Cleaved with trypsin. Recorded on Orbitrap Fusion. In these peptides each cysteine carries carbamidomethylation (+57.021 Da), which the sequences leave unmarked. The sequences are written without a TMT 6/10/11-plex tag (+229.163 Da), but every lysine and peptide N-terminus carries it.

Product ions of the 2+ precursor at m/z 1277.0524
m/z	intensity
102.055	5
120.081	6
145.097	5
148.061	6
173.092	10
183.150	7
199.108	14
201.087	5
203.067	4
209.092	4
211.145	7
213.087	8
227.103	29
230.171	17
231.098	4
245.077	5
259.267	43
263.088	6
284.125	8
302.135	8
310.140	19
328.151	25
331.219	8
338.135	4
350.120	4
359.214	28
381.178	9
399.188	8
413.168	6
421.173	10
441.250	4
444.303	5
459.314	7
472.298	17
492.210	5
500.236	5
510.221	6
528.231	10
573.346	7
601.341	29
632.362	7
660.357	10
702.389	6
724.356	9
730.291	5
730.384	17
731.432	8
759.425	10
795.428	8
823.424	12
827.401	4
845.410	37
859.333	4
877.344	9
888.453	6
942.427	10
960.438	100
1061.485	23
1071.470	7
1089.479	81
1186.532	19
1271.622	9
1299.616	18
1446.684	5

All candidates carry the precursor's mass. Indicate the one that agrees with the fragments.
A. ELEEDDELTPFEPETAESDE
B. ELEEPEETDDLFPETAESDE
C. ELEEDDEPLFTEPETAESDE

Best fit: C
b and y ions matched in the spectrum: 11 for A, 8 for B and 14 for C.

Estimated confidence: 0.99
Ion assignments: 148.061 -> y1; 263.088 -> y2; 350.120 -> y3; 877.344 -> y8; 359.214 -> b1; 472.298 -> b2; 601.341 -> b3; 730.384 -> b4; 845.410 -> b5; 960.438 -> b6; 1089.479 -> b7; 1186.532 -> b8; 1299.616 -> b9; 1446.684 -> b10; 245.077 -> y2-H2O; 859.333 -> y8-H2O; 827.401 -> b5-H2O; 942.427 -> b6-H2O; 1071.470 -> b7-H2O; 331.219 -> a1; 444.303 -> a2; 573.346 -> a3; 702.389 -> a4; 1061.485 -> a7; 1271.622 -> a9; 145.097 -> int TA-CO; 173.092 -> int TA; 183.150 -> int PL-CO; 199.108 -> int EP-CO; 201.087 -> int AE; 203.067 -> int SD; 209.092 -> int EP-H2O; 211.145 -> int PL; 213.087 -> int TE-H2O; 227.103 -> int EP; 231.098 -> int TE; 284.125 -> int ETA-H2O; 302.135 -> int ETA; 310.140 -> int TEP-H2O; 328.151 -> int TEP; 399.188 -> int PETA; 528.231 -> int PETAE; 102.055 -> E immonium; 120.081 -> F immonium; 230.171 -> tag ion